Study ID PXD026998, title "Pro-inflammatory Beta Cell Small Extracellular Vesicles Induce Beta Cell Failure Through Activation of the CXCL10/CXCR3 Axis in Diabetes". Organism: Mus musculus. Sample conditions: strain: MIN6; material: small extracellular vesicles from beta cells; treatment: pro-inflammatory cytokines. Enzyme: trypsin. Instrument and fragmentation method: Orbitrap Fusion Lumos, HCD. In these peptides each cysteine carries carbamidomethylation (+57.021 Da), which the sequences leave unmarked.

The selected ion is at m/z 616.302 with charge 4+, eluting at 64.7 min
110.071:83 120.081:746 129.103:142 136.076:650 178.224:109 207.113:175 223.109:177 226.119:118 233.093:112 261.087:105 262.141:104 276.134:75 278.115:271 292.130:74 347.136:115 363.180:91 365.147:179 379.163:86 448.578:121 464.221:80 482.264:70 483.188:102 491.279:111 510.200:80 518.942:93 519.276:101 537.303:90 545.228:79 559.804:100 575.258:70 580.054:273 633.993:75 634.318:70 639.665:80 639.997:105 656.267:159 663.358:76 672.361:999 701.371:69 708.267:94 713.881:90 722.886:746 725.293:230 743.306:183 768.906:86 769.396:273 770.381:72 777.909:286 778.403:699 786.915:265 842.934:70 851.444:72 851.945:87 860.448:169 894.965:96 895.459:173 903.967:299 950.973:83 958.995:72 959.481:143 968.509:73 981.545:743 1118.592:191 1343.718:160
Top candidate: YNSYQSFQTPQHPSFLFKDK (very strong)
Mods: none
Molecular formula: C115H160N28O33
Protein's organism: Mus musculus
Neutral mass: 2461.179 Da
Annotated peaks:
262.141: y2
537.303: y4
981.545: y8
491.279: y8++
1118.592: y9
559.804: y9++
1343.718: y11
672.361: y11++
448.578: y11+++
722.886: y12++
482.264: y12+++
786.915: y13++
860.448: y14++
903.967: y15++
278.115: b2
365.147: b3
656.267: b5
743.306: b6
129.103: y1-H2O
663.358: y11-H2O++
713.881: y12-H2O++
777.909: y13-H2O++
778.403: y13-NH3++
851.444: y14-H2O++
851.945: y14-NH3++
894.965: y15-H2O++
895.459: y15-NH3++
958.995: y16-H2O++
959.481: y16-NH3++
261.087: b2-NH3
347.136: b3-H2O
510.200: b4-H2O
725.293: b6-H2O
226.119: int PQ
276.134: int FQ
292.130: int YQ
363.180: int PQH
379.163: int SYQ
110.071: imm H
120.081: imm F
136.076: imm Y